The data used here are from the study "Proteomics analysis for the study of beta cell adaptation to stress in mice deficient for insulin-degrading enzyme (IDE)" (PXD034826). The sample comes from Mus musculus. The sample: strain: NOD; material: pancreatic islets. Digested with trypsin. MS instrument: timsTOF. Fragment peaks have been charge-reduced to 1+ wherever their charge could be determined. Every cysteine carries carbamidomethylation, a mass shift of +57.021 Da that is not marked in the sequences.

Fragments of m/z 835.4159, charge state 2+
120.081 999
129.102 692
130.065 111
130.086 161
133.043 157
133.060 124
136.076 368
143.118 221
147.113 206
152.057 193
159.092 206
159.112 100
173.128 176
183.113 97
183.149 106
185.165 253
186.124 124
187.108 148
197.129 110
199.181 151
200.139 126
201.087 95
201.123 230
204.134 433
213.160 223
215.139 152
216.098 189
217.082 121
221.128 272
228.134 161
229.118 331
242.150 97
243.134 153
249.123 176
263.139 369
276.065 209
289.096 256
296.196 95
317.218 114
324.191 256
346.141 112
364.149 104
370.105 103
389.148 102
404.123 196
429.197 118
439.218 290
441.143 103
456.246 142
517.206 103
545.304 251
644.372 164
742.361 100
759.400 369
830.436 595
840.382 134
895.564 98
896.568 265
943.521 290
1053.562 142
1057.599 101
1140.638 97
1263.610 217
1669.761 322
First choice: [-17.0265]-QVIDCQLADVNNLGK
Assignment confidence: 99%
Formula: C70H116N20O25S | Precursor mass error: +1.9 ppm | Protein: Cytosol aminopeptidase (Lap3, Q9CPY7) | Precursor neutral mass: 1668.817 Da
Identified fragments: y_1-H2O 129.102, y_1-NH3 130.086, immonium C(cam) 133.043, y_1 147.113, a_2 183.113, y_2-H2O 186.124, y_2-NH3 187.108, y_2 204.134, a_3 296.196, y_3 317.218, b_3 324.191, int(IDC) 389.148, int(DCQ) 404.123, b_4 439.218, int(IDCQ) 517.206, y_5 545.304, y_6 644.372, y_7 759.400, y_8 830.436, y_9 943.521, y_10-H2O 1053.562